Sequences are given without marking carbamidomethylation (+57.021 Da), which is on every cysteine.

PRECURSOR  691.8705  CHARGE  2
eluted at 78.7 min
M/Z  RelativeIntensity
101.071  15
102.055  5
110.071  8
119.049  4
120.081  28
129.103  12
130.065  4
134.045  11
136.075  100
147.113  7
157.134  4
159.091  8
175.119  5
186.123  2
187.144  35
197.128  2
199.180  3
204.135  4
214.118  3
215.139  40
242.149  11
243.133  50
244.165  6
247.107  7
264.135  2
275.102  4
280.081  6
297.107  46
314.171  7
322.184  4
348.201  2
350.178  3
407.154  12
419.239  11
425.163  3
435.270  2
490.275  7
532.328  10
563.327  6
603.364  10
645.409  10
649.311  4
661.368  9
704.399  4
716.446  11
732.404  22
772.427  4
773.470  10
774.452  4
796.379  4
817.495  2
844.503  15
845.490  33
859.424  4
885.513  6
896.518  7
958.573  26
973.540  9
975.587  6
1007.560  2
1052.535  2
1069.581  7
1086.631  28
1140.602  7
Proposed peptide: IEAPIHALLQYD (very strong)
Chemical formula: C64H99N15O19
Explained intensity: 65%
Backbone bonds with an ion: 9 of 11
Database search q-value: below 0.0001
Taxon: Nasonia vitripennis
Order not shown by the fragments: I1-E2, P4-I5
Ion assignments:
- Q immonium, 101.071
- E immonium, 102.055
- H immonium, 110.071
- y1, 134.045
- Y immonium, 136.075
- a2, 215.139
- internal LQ, 242.149
- b2, 243.133
- y2, 297.107
- b3, 314.171
- b6-H2O²⁺, 322.184
- internal PIH, 348.201
- y3-H2O, 407.154
- internal APIH, 419.239
- y3, 425.163
- internal IHAL, 435.270
- internal PIHAL, 532.328
- internal PIHALL, 645.409
- b6, 661.368
- b7, 732.404
- a8, 817.495
- b8, 845.490
- y7, 859.424
- b9, 958.573
- y9-NH3, 1052.535
- y9, 1069.581
- b10, 1086.631
- y10, 1140.602

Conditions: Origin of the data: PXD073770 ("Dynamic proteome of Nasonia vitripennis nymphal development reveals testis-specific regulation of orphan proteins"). The specimen is from Nasonia vitripennis. The enzyme used for digestion was trypsin. MS used: Q Exactive HF.